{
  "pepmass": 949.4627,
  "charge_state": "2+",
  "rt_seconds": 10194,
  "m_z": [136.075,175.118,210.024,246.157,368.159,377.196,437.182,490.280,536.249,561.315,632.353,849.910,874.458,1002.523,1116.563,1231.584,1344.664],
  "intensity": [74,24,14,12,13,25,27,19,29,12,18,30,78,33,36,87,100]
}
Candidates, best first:
1. GFYSVLDNQGGQAALMAR | 0.99
Modified residues: none; Theoretical neutral mass: 1896.9152 Da; Intensity explained: 93%; Backbone bonds with an ion: 12 of 17; Taxon: Pseudomonas putida; Order not fixed by the main ion series: G1-Y3, S4-V5, G10-Q12
Marked peaks: 136.075 imm(Y), 175.118 y1+, 246.157 y2+, 368.159 b3+, 377.196 y3+, 437.182 b4-H2O+, 490.280 y4+, 536.249 b5-H2O+, 561.315 y5+, 632.353 y6+, 874.458 y9+, 1002.523 y10+, 1116.563 y11+, 1231.584 y12+, 1344.664 y13+

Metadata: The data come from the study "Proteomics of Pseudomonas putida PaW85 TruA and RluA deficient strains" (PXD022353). Organism: Pseudomonas putida KT2440. Recorded for this sample: strain: PaW85 (KT2440 isogenic); material: whole cells; genotype: rluA deletion; medium: M9 glucose + casamino acids; time: mid-log phase. The protease here was trypsin. The measurements were made on LTQ Orbitrap XL.